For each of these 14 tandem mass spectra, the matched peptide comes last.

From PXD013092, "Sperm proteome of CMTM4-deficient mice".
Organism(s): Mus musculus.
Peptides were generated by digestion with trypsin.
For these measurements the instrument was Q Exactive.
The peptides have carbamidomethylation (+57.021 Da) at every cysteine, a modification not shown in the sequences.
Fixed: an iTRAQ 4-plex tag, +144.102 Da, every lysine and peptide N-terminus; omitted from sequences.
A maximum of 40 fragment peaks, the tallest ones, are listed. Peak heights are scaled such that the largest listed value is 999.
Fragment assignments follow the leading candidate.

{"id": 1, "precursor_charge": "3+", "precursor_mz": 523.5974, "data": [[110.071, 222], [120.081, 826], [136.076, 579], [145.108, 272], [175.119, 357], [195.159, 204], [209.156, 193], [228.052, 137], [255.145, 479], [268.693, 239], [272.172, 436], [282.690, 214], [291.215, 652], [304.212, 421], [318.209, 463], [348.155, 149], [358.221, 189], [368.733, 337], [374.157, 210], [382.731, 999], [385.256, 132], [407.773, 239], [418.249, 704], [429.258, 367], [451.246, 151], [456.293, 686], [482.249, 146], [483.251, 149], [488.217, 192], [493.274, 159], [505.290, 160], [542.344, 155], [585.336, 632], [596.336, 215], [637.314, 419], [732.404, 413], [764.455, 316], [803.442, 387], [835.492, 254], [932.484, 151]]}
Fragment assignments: y1 +K (291.215); y3 +SD (493.274); y7 (932.484); b4 (637.314); immonium F (120.081); cleaved tag (145.108)
Plausible peptides:
  MFVDLNPDSDK: fairly high, 90%

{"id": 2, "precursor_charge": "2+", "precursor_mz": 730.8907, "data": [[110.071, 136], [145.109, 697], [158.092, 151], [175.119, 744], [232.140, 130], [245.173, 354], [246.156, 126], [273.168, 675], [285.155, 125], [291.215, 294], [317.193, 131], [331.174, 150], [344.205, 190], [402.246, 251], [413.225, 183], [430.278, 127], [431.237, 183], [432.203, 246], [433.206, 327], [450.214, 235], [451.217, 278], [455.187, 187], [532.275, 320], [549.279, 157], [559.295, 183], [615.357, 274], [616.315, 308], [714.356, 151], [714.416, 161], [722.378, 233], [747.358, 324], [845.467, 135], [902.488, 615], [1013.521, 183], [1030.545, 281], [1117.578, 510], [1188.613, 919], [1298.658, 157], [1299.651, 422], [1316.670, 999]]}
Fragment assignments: y1 +R (175.119); y2 +A (246.156); y3 +A (317.193); y4 +L (430.278); y6 +GQ (615.357); y8 +MV (845.467); y9 +G (902.488); y10 +Q (1030.545); y11 +S (1117.578); y12 +A (1188.613); b1 +Q (273.168); b2 +A (344.205); b3 +S (431.237); b4 +Q (559.295); b5 +G (616.315); b6 +M (747.358); y1-NH3 (158.092); y10-NH3 (1013.521); b3-H2O (413.225); a1 (245.173); precursor-NH3^2 (722.378); internal-VGQ (285.155); cleaved tag (145.109)
Plausible peptides:
  QASQGMVGQLAAR: high, 99%

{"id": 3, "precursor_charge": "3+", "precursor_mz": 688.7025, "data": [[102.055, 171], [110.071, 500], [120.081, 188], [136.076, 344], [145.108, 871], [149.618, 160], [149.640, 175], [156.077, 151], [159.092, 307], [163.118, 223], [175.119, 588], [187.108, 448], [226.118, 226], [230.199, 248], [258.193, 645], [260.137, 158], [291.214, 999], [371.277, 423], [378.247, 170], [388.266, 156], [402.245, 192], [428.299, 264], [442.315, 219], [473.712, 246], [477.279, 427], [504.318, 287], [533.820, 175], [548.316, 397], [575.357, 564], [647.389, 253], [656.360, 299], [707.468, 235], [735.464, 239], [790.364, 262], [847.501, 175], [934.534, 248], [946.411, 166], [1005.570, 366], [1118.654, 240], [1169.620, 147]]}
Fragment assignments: y2 +PA (187.108); b1 +I (258.193); b3 +GL (428.299); b6 +LGH (735.464); b9^2 +PPH (533.820); b11^2 +MN (656.360); a1 (230.199); a6 (707.468); immonium H (110.071); cleaved tag (145.108)
Plausible peptides:
  IGLLGHPPHMNVNPQQPA: fairly high, 85%

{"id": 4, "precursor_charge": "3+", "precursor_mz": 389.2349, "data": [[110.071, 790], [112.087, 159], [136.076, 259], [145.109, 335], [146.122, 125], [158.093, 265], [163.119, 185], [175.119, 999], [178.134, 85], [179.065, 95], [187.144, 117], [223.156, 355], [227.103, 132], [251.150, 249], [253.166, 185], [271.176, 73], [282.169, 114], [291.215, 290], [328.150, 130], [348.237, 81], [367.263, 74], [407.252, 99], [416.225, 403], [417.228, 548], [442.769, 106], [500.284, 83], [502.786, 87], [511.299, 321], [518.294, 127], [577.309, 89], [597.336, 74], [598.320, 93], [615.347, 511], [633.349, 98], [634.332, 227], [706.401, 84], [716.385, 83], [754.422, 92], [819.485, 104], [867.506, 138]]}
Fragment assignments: y1 +R (175.119); y4 +ETL (518.294); y5 +P (615.347); y7^2 +LR (442.769); b1 +H (282.169); y1-NH3 (158.093); y2-NH3 (271.176); y4-H2O (500.284); y5-H2O (597.336); y5-NH3 (598.320); y6-NH3 (754.422); y7-NH3 (867.506); internal-PE (227.103); internal-PET (328.150); immonium H (110.071); immonium R-NH3 (112.087); cleaved tag (145.109)
Plausible peptides:
  HLRPETLR: high, 99%

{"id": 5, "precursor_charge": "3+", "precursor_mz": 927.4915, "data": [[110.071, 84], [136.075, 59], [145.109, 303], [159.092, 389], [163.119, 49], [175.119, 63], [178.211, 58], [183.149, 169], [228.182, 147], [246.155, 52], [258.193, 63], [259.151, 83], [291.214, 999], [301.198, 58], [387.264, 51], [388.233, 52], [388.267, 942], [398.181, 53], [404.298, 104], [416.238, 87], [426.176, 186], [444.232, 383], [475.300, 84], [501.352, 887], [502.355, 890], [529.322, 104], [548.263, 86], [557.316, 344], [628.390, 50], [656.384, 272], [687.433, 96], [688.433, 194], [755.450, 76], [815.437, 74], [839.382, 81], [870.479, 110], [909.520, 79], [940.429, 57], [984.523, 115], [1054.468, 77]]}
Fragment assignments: y1 +K (291.214); y2 +P (388.267); b1 +N (259.151); b3 +GQ (444.232); b4 +L (557.316); b5 +V (656.384); b6 +V (755.450); b7 +D (870.479); b8 +N (984.523); a3 (416.238); a4 (529.322); a5 (628.390); internal-KD (388.233); internal-CKD (548.263); immonium Y (136.075); cleaved tag (145.109)
Plausible peptides:
  NGQLVVDNLEINTYQCKDPK: fairly high, 90%

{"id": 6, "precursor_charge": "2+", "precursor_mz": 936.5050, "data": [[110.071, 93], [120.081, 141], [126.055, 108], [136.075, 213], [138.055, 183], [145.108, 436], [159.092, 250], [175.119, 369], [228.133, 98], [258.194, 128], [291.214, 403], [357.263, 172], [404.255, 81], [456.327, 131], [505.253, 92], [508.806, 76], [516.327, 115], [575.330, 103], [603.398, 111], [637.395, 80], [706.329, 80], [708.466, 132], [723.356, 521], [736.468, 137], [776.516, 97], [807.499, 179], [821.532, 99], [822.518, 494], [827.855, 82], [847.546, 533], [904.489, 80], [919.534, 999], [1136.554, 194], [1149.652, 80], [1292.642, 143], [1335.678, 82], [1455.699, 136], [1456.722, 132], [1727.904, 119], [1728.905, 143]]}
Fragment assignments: y1 +R (175.119); y4 +GSW (505.253); y6 +FA (723.356); y10 (1136.554); y12 +GV (1292.642); y13 +Y (1455.699); b3 +KYG (637.395); b4 +V (736.468); b5 +A (807.499); b8 +VQD (1149.652); b8^2 (575.330); y6-NH3 (706.329); b7-H2O^2 (508.806); a4 (708.466); internal-GVA (228.133); immonium F (120.081); immonium Y (136.075); immonium W (159.092); cleaved tag (145.108)
Plausible peptides:
  KYGVAVQDFAGSWR: high, 99%

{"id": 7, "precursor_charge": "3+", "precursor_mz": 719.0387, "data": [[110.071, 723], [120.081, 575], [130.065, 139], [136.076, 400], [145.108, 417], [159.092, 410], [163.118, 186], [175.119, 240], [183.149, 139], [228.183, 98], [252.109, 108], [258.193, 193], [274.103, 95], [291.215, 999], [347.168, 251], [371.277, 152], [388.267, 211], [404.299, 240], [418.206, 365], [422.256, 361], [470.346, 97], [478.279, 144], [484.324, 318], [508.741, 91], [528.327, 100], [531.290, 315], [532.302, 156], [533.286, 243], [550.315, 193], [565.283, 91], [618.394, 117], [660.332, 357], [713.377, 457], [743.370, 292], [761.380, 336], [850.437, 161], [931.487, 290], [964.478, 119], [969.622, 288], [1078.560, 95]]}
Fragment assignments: y1 +K (291.215); y2 +M (422.256); y3 +Q (550.315); y4 +Y (713.377); y5 +H (850.437); y6 +N (964.478); b2 +SD (347.168); b3 +A (418.206); b4 +L (531.290); b5 +E (660.332); b6 +T (761.380); b8 +LG (931.487); b9 +F (1078.560); y3-H2O (532.302); y3-NH3 (533.286); b6-H2O (743.370); internal-NH (252.109); immonium H (110.071); immonium F (120.081); immonium Y (136.076); cleaved tag (145.108)
Plausible peptides:
  SDALETLGFLNHYQMK: high, 99%

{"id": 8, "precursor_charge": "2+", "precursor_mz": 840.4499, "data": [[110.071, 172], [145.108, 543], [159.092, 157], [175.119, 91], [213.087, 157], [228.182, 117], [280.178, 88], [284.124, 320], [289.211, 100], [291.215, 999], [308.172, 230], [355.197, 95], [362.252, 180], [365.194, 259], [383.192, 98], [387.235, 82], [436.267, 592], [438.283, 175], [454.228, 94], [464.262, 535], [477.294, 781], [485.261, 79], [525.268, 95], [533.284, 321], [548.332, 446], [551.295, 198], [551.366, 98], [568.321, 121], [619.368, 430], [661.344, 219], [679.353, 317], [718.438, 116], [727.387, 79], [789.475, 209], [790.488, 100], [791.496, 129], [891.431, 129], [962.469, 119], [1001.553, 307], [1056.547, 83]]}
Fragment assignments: y1 +K (291.215); y2 +W (477.294); y3 +A (548.332); y4 +A (619.368); y5 +V (718.438); y6 +A (789.475); y8 +PD (1001.553); b1 +Y (308.172); b2 +G (365.194); b3 +V (464.262); b4 +S (551.295); b5 +Q (679.353); b7 +PD (891.431); b8 +A (962.469); b4-H2O (533.284); b5-H2O (661.344); a1 (280.178); a3 (436.267); internal-PD (213.087); internal-PDA (284.124); internal-PDAV (383.192); internal-PDAVA (454.228); internal-PDAVAA (525.268); immonium W (159.092); cleaved tag (145.108)
Plausible peptides:
  YGVSQPDAVAAWK: high, 99%

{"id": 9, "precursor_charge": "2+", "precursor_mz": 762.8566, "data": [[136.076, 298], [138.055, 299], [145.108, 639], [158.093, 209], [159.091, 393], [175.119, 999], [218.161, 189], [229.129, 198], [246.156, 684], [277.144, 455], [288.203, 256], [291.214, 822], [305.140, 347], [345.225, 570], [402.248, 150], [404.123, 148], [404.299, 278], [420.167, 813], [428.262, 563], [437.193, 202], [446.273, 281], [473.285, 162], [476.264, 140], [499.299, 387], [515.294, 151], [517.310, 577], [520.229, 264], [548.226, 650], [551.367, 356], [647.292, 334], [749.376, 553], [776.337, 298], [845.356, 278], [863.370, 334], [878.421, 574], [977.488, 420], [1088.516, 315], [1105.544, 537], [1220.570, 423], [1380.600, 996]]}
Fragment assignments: y1 +R (175.119); y2 +A (246.156); y3 +V (345.225); y4 +M (476.264); y6 +SW (749.376); y7 +E (878.421); y8 +V (977.488); y9 +Q (1105.544); y10 +D (1220.570); b1 +C (305.140); b2 +D (420.167); b3 +Q (548.226); b4 +V (647.292); b5 +E (776.337); b6 +S (863.370); y1-NH3 (158.093); y2-NH3 (229.129); y9-NH3 (1088.516); b6-H2O (845.356); a1 (277.144); a3 (520.229); immonium W (159.091); cleaved tag (145.108)
Plausible peptides:
  CDQVESWMVAR: high, 99%

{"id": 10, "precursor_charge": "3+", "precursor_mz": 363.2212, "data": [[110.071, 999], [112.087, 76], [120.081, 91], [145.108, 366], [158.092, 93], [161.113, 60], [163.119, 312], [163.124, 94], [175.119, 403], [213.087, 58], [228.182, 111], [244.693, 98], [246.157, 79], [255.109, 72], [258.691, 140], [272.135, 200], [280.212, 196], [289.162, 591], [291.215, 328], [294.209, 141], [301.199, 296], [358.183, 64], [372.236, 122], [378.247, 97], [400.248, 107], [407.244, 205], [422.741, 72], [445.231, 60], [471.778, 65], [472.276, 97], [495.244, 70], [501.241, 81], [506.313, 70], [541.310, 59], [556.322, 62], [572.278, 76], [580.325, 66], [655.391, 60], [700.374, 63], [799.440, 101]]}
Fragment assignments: y1 +R (175.119); y2 +N (289.162); y4 +PD (501.241); y5 +A (572.278); y6^2 +K (422.741); b2^2 +VK (258.691); b3^2 +A (294.209); b5^2 +PD (400.248); y1-NH3 (158.092); y2-NH3 (272.135); internal-KAPD (556.322); immonium R-NH3 (112.087); cleaved tag (145.108)
Plausible peptides:
  VKAPDNR: high, 99%

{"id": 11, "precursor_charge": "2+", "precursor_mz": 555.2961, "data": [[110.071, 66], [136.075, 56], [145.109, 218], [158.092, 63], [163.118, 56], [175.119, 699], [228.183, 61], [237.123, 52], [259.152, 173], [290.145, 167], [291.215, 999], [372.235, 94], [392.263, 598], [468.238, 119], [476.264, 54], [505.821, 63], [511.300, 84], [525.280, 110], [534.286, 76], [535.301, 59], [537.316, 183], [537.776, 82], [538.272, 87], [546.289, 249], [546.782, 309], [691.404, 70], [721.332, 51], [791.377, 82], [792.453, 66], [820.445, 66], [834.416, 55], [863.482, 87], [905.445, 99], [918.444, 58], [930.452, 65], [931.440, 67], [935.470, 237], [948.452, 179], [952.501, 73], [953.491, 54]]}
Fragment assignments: y1 +R (175.119); y2 +D (290.145); b1 +N (259.152); b2 +L (372.235); b3 +Y (535.301); b4 +R (691.404); b5 +E (820.445); b6 +D (935.470); b6^2 (468.238); y1-NH3 (158.092); y5-NH3 (721.332); y6-NH3 (834.416); b6-NH3 (918.444); a5 (792.453); precursor-H2O^2 (546.289); precursor-NH3^2 (546.782); immonium Y (136.075); cleaved tag (145.109)
Plausible peptides:
  NLYREDR: high, 99%

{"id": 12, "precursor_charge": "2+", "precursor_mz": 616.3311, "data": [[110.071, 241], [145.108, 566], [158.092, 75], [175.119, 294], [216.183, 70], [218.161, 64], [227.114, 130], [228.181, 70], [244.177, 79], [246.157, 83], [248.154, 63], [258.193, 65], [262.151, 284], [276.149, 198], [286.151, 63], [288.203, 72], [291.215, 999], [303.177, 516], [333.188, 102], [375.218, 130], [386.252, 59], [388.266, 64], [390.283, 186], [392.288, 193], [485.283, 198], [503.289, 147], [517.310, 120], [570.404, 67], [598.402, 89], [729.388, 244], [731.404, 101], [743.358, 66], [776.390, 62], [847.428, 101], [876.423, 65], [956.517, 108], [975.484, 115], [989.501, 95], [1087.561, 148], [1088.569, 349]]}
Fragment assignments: y1 +R (175.119); y2 +Q (303.177); y6 (729.388); y8 +VQ (956.517); b1 +M (276.149); b2 +V (375.218); y1-NH3 (158.092); y2-NH3 (286.151); a1 (248.154); cleaved tag (145.108)
Plausible peptides:
  MVQPITDQR: high, 99%

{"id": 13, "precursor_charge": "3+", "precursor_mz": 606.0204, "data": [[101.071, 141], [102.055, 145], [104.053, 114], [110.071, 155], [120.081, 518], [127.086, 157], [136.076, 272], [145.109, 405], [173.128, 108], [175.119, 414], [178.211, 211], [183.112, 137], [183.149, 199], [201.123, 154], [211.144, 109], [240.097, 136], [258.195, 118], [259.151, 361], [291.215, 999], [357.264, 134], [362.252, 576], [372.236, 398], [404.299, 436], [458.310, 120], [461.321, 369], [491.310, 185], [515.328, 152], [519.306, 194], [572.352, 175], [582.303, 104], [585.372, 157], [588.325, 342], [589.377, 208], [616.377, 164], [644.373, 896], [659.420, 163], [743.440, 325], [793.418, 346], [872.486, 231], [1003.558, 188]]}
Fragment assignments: y1 +K (291.215); y2 +A (362.252); y3 +V (461.321); y4 +Q (589.377); b3 +SLL (458.310); b4 +G (515.328); b5 +E (644.373); b6 +V (743.440); b7 +E (872.486); y4-NH3 (572.352); a5 (616.377); immonium Q (101.071); immonium E (102.055); cleaved tag (145.109)
Plausible peptides:
  SLLGEVEQNLQVAK: high, 99%

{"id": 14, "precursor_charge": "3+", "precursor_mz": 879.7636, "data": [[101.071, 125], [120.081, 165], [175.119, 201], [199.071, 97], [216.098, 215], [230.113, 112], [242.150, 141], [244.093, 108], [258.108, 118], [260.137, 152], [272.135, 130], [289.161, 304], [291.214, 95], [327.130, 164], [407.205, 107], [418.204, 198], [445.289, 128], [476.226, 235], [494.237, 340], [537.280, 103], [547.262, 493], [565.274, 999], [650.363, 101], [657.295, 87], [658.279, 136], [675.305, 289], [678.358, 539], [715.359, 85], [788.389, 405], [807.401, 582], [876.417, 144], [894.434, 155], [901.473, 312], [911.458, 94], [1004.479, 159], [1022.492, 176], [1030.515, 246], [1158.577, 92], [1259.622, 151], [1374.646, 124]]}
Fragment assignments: y1 +R (175.119); y2 +N (289.161); y3 +E (418.204); y5 +QE (675.305); y6 +L (788.389); y7 +L (901.473); y8 +E (1030.515); y9 +Q (1158.577); y10 +T (1259.622); y11 +D (1374.646); y18^3 (715.359); b1 +D (260.137); b2 +F (407.205); b3 +S (494.237); b4 +A (565.274); b5 +L (678.358); b6 +E (807.401); b7 +S (894.434); b8 +Q (1022.492); y2-NH3 (272.135); y5-H2O (657.295); y5-NH3 (658.279); b3-H2O (476.226); b4-H2O (547.262); b7-H2O (876.417); b8-H2O (1004.479); a4 (537.280); a5 (650.363); internal-SQ (216.098); internal-TQ (230.113); internal-QL (242.150); internal-QD (244.093); internal-QE (258.108); immonium Q (101.071); immonium F (120.081)
Plausible peptides:
  DFSALESQLQDTQELLQEENR: high, 99%